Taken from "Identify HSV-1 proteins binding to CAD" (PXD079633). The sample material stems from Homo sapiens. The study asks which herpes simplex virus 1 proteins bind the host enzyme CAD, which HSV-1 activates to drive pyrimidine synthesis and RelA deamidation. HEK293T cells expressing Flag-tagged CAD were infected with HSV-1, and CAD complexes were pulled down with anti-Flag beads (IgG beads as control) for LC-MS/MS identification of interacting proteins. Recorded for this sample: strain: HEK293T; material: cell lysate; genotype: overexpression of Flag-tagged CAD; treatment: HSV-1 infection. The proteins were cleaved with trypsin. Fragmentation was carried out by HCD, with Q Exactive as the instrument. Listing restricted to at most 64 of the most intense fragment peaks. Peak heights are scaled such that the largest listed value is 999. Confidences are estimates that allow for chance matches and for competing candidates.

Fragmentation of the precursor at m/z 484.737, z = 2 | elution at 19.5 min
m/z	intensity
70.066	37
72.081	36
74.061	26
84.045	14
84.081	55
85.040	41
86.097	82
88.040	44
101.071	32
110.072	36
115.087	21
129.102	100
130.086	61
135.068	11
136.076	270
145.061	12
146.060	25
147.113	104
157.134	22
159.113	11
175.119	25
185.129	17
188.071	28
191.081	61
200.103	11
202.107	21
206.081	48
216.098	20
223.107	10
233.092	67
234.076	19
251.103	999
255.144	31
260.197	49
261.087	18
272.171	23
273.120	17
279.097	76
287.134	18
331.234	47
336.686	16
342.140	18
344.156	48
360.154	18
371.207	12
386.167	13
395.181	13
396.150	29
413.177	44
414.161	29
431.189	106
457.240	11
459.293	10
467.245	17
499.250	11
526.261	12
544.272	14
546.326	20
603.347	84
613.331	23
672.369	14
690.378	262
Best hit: DYSGSQAIK, probability 99%
Formula: C41H65N11O16; Calculated mass: 967.4611 Da; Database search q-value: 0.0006; Source protein: Multifunctional protein CAD (CAD, P27708); Protein positions: 413-421; Taxon: Homo sapiens; Precursor neutral mass: 967.459 Da; Order not shown by the fragments: D1-Y2
Identified fragments:
- 251.10: a2
- 136.08: immonium Y
- 690.38: y7
- 147.11: y1
- 129.10: y1-H2O
- 603.35: y6
- 86.10: immonium L/I
- 279.10: b2
- 130.09: y1-NH3
- 84.08: immonium K-NH3
- 260.20: y2
- 344.16: internal GSQA
- 331.23: y3
- 88.04: a1
- 101.07: immonium Q
- 157.13: internal AI-CO
- 546.33: y5
- 216.10: internal SQ
- 261.09: b2-H2O
- 287.13: internal SQA
- 360.15: internal SGSQ
- 185.13: internal AI
- 273.12: internal GSQ
- 336.69: y7-H2O++
- 672.37: y7-H2O
- 84.05: immonium Q-NH3
- 145.06: internal SG
- 200.10: internal QA
- 459.29: y4